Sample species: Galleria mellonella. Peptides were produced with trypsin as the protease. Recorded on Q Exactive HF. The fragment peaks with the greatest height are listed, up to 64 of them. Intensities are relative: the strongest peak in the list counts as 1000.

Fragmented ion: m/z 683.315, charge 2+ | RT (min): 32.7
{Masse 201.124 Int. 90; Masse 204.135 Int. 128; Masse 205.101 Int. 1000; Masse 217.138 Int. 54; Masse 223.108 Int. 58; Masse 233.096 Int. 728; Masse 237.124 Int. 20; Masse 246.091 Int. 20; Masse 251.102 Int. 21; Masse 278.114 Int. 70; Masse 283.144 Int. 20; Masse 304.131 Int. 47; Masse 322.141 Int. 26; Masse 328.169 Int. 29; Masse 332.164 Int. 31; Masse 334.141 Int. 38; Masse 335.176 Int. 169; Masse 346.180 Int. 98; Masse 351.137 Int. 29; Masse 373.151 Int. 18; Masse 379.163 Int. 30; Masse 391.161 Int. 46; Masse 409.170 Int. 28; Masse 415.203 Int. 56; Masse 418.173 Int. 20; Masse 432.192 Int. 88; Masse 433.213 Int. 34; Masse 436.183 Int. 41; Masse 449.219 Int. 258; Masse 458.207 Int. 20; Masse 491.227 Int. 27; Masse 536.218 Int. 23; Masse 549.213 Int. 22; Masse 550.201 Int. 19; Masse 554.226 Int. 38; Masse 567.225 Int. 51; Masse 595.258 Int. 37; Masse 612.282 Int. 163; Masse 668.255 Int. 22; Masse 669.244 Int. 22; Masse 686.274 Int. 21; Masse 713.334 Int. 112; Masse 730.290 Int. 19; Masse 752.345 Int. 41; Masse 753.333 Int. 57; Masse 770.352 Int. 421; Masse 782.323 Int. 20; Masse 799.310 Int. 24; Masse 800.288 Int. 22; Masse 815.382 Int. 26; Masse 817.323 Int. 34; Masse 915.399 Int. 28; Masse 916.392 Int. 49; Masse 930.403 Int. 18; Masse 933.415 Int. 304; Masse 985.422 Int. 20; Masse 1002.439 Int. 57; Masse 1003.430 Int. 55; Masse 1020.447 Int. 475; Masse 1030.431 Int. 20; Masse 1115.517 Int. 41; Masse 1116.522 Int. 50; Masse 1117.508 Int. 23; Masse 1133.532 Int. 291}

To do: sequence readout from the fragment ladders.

The precursor is at m/z 683.315, its charge is 2+, and its neutral mass is 1364.615 Da.

The y ladder begins at 19.018 (water plus a proton) and is read from the C-terminus:
y2 204.135: +185.117 = possibly G + K
y3 335.176: +131.041 = M
y4 449.219: +114.043 = N
y5 612.282: +163.063 = Y
y6 713.334: +101.052 = T
y7 770.352: +57.018 = G
y8 933.415: +163.063 = Y
y9 1020.447: +87.032 = S
y10 1133.532: +113.085 = L/I
How far from the last y ion to MH+? 232.09 = possibly M + T

From a start of one proton (1.007), the b ions read from the N-terminal end:
b2 233.096: +232.089 = possibly M + T
b3 346.180: +113.084 = L/I
b4 433.213: +87.033 = S

Together the steps give [gap 232.089]LSYGTYNM[gap 185.117], with each open stretch written as its mass. L is written for L/I.

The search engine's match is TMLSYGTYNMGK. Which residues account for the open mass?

The gap of 232.089 is TM, calculated 232.088.
The gap of 185.117 is GK, calculated 185.116.
Peptide mass: 1364.610 Da (calculated).

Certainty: firm
Fragment annotation: internal LS at 201.124; y2 at 204.135; a2 at 205.101; internal SY-CO at 223.108; b2 at 233.096; internal NM at 246.091; internal SY at 251.102; internal YN at 278.114; internal YGT-H2O at 304.131; internal YGT at 322.141; b3-H2O at 328.169; internal MLS at 332.164; y3 at 335.176; b3 at 346.180; internal TYN at 379.163; internal SYGT at 409.170; b4-H2O at 415.203; y4-NH3 at 432.192; b4 at 433.213; internal GTYN at 436.183; y4 at 449.219; y8-H2O 2+ at 458.207; y5-NH3 at 595.258; y5 at 612.282; y6 at 713.334; y7-H2O at 752.345; y7 at 770.352; y8-H2O at 915.399; y8-NH3 at 916.392; y8 at 933.415; y9-H2O at 1002.439; y9-NH3 at 1003.430; y9 at 1020.447; y10-H2O at 1115.517; y10-H2O isotope at 1116.522; y10 at 1133.532